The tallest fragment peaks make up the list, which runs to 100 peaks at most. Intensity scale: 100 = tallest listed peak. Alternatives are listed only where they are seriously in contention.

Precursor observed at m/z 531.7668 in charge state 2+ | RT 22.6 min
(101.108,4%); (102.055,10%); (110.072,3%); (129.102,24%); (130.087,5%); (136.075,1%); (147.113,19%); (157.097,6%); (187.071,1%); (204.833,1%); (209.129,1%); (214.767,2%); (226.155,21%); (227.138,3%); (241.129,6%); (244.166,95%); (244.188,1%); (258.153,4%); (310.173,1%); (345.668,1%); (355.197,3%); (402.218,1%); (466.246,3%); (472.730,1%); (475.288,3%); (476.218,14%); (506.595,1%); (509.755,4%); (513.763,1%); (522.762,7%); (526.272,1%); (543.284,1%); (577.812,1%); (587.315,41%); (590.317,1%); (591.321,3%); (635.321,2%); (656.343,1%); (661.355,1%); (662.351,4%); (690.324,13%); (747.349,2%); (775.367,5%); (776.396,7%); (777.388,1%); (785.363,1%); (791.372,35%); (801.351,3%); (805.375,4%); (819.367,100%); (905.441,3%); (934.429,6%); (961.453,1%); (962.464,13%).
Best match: TRTLDCEPK, 0.99
Chemical formula: C43H75N13O16S; Precursor error: +1.4 ppm; Intensity explained: 83%; Bonds covered: 5 of 8; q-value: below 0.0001
Peak identities:
mz,ion
101.108,immonium K
102.055,immonium E
129.102,y1-H2O
130.087,y1-NH3
147.113,y1
226.155,y2-H2O
227.138,y2-NH3
241.129,b2-NH3
244.166,y2
258.153,b2
345.668,b6^2
355.197,y3-H2O
472.730,y8-NH3^2
476.218,y4
522.762,precursor-H2O^2
587.315,b5
690.324,b6
791.372,a7
801.351,b7-H2O
805.375,y7
819.367,b7
Another precursor seems to contribute: VGENADSQIK, charge 2, m/z 530.77; its peaks: b2 157.097, y4 475.288, y5 590.317, y6 661.355, y9 961.453

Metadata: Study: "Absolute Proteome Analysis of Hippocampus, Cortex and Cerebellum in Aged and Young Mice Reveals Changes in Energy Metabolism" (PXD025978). The sample under study is from Mus musculus. Experimental condition: strain: C57BL/10J; extract: SDS lysate, MED FASP LysC and trypsin digest. The digesting enzyme was trypsin. Peptides were fragmented with HCD and the spectra were recorded on Q Exactive HF.